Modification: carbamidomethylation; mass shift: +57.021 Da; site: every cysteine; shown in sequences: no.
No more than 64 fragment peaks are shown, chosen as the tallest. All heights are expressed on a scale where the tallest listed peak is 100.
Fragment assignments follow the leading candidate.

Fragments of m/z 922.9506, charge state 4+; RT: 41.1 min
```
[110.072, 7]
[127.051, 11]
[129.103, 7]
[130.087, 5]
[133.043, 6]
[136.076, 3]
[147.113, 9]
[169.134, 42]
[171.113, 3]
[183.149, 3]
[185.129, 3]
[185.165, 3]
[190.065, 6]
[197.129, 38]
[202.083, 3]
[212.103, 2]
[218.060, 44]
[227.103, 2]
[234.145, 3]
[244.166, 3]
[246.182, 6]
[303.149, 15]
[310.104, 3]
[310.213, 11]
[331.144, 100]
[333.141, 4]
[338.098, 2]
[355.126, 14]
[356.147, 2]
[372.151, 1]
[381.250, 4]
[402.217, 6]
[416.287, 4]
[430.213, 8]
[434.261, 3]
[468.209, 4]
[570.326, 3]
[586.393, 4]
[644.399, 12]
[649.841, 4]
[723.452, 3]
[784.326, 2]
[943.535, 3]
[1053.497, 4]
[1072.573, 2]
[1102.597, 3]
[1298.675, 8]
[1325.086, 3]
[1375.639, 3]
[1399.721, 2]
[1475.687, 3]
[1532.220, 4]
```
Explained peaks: 147.113 y1, 246.182 y2, 416.287 y4, 586.393 y6, 723.452 y7, 943.535 y9, 1072.573 y10, 1298.675 y12, 649.841 y12(2+), 1399.721 y13, 1375.639 y25(2+), 1475.687 y27(2+), 1532.220 y28(2+), 218.060 b2, 331.144 b3, 430.213 b4, 129.103 y1-H2O, 130.087 y1-NH3, 133.043 a1, 190.065 a2, 303.149 a3, 402.217 a4, 169.134 int(VP-CO), 171.113 int(GL), 185.129 int(LA), 197.129 int(VP), 227.103 int(PE), 310.213 int(LVP), 356.147 int(PEE), 381.250 int(PVLA), 110.072 imm. H, 136.076 imm. Y
Putative peptide: CGLVPVLAEN[+0.9840]YETRPGSACVDTPEEGYHAVAVVK
Estimated probability: 75%
Next best: none of these - 25%
Neutral mass: 3687.773 Da

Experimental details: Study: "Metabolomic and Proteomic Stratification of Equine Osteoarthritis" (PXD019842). Sample: Equus caballus. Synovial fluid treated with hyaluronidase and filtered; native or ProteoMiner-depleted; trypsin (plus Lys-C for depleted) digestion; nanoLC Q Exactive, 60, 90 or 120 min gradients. The sample: material: synovial fluid; extract: native (no depletion). Digestion protease: trypsin. Mass spectrometer: Q Exactive.